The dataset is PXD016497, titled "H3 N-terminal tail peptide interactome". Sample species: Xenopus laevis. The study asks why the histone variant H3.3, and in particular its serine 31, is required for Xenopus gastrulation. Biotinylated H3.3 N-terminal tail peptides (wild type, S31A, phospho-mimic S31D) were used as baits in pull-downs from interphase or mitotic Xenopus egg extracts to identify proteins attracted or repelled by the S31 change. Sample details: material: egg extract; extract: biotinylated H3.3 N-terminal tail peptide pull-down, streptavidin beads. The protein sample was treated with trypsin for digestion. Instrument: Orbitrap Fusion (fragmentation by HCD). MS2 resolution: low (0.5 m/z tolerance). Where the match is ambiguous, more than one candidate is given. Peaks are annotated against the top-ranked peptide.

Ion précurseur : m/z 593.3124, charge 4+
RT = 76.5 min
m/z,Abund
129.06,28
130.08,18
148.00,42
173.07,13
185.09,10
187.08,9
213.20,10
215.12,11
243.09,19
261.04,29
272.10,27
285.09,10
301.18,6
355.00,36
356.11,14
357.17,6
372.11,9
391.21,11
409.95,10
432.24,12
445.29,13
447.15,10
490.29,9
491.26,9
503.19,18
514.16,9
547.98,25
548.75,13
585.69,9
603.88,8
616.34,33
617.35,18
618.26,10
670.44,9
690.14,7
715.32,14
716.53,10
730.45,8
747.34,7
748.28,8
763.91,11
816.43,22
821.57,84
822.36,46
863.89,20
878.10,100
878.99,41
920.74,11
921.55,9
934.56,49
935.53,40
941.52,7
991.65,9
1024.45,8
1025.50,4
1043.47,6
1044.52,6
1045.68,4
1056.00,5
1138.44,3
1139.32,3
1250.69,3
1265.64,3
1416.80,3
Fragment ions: y1 = 148.00, y2 = 261.04, y4 = 503.19, y5 = 616.34, y19^3 = 748.28, b3 = 391.21, b4 = 490.29, b6 = 715.32, b13^2 = 763.91, b14^2 = 821.57, b14^3 = 547.98, b15^2 = 878.10, b15^3 = 585.69, b16^2 = 934.56, b18^2 = 1056.00, y2-H2O = 243.09, y3-H2O = 372.11
Top candidate: KVYVKPDMHLEGEDLLLEIE
Assignment confidence: confident, 99%
Formula: C107H172N24O34S
Calculated mass: 2369.2188 Da
Mass error: +0.7 ppm
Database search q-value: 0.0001
Residues whose order the peaks leave open: V2-Y3, K5-P6, D7-E13, L17-E18